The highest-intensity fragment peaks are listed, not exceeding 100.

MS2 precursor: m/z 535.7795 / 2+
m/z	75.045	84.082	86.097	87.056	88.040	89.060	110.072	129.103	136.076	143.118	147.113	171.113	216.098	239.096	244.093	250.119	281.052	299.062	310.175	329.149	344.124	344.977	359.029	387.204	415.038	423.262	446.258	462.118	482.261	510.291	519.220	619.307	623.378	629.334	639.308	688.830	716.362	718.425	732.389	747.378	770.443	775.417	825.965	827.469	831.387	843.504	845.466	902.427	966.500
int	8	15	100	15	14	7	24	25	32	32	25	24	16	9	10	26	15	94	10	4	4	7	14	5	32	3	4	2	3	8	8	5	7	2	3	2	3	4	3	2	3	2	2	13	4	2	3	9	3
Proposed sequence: NEGFLSLYK [0.99]
Modifications: none; Chemical formula: C50H75N11O15; Calculated mass: 1069.5444 Da; Precursor mass error: +0.0 ppm; Bonds covered: 7 of 8; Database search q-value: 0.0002; Protein: Dicarboxylate/tricarboxylate carrier (PF3D7_0823900, Q8IB73); Position in protein: 82-90; Neutral mass: 1069.544 Da
Labelled peaks:
84.082  imm(K-NH3)
86.097  imm(L/I)
87.056  a1
129.103  y1-H2O
136.076  imm(Y)
147.113  y1
216.098  a2
244.093  b2
310.175  y2
423.262  y3
510.291  y4
623.378  y5
770.443  y6
827.469  y7

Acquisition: This one is from Plasmodium falciparum 3D7. The study identifies proteins associated with var virulence gene regulatory elements in Plasmodium falciparum by targeting a tagged, catalytically inactive Cas9 to var promoters or introns, cross-linking, and immunoprecipitating chromatin for label-free proteomics. A non-targeted dCas9 strain served as background control, with replicate immunoprecipitations per strain. Recorded for this sample: strain: 3D7. Proteins were proteolysed with trypsin. Fragmentation was carried out by HCD, with Q Exactive HF-X as the instrument.